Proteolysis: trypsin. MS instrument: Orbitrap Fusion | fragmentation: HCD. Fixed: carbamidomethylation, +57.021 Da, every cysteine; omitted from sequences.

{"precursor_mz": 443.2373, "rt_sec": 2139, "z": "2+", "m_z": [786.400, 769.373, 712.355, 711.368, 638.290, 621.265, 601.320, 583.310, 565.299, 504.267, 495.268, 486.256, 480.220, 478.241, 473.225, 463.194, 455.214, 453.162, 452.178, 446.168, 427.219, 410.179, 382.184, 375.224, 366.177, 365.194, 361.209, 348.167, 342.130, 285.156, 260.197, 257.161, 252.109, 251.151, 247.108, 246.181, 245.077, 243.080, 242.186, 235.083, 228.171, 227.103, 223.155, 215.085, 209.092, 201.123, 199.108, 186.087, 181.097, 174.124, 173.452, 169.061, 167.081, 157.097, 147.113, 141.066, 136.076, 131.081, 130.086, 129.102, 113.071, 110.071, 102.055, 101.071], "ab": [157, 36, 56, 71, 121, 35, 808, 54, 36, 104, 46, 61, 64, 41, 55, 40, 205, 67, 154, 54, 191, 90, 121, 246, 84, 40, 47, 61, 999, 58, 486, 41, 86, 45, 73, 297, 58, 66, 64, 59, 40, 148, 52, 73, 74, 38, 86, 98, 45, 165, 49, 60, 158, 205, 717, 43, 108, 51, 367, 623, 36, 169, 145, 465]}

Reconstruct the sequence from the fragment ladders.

Precursor neutral mass is 884.460 Da (m/z 443.2373, charge state 2+).

The y series is read from the C-terminus and starts from water plus a proton (19.018):
y1 147.113: +128.095 = K
y2 260.197: +113.084 = L/I
y3 375.224: +115.027 = D
y4 504.267: +129.043 = E
y5 601.320: +97.053 = P
y7 786.400: +185.080 = perhaps A + N, or G + Q (order unknown)
From the last y ion to the intact peptide (MH+): 99.07 = V

b ladder (N-terminus first), start = proton (1.007):
b? 157.097: +156.090 = perhaps R, or G + V (order unknown)
b? 285.156: +128.059 = Q

From b 157.097, y 786.400 and the neutral mass: 57.02 = G

VGQPEDLK matches; calculated mass 884.460 Da. The ladders do not distinguish L from I.

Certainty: very high, 99%
Peak identities: 101.07 [immonium Q], 102.06 [immonium E], 129.10 [a(2)], 130.09 [y(1)-NH3], 147.11 [y(1)], 157.10 [b(2)], 186.09 [int GQ], 199.11 [int PE-CO], 209.09 [int PE-H2O], 227.10 [int PE], 242.19 [y(2)-H2O], 245.08 [int ED], 257.16 [a(3)], 260.20 [y(2)], 285.16 [b(3)], 342.13 [int PED], 365.19 [y(6)++], 375.22 [y(3)], 455.21 [int PEDL], 486.26 [y(4)-H2O], 504.27 [y(4)], 583.31 [y(5)-H2O], 601.32 [y(5)], 711.37 [y(6)-H2O], 712.36 [y(6)-NH3], 769.37 [y(7)-NH3], 786.40 [y(7)]